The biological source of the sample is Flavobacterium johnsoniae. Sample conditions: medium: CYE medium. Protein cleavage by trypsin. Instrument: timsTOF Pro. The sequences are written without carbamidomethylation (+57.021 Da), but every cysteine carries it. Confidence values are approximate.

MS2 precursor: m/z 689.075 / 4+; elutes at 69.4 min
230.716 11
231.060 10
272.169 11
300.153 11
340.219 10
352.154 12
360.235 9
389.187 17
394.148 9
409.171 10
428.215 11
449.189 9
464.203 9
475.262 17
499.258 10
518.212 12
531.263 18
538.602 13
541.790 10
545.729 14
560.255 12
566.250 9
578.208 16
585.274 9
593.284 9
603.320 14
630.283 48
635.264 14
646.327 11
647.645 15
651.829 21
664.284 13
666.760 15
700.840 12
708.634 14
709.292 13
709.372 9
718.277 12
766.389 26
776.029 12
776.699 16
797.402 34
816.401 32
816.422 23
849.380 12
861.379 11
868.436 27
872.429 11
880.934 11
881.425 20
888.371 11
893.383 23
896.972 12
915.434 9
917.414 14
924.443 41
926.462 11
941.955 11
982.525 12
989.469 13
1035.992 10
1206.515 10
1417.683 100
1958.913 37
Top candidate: IEGAGMAFESETIDYGTIAHNADGKR, confident
Modified residues: none
Monoisotopic mass: 2752.2763 Da
Explained intensity: 43%
Source protein: DUF1573 domain-containing protein (Fjoh_1722, A5FJ62)
Position in protein: 36-61
Residues the ladder does not order: I1-G3, A4-G5, M6-A7, F8-E9, T12-I13, Y15-G16, T17-I18, H20-A22, G24-R26
Matched peaks: y13 1417.683; b7 630.283; y17^2 924.443; y18-18 1958.913; y7 797.402; y15^2 816.401; y8 868.436; y12^2 651.829; y4 475.262; y13-17^2 700.840; y21^3 776.029; b5 428.215; y16^2 880.934; b3 300.153; y16-17^2 872.429; y10^2 541.790; y3 360.235; y17-18^2 915.434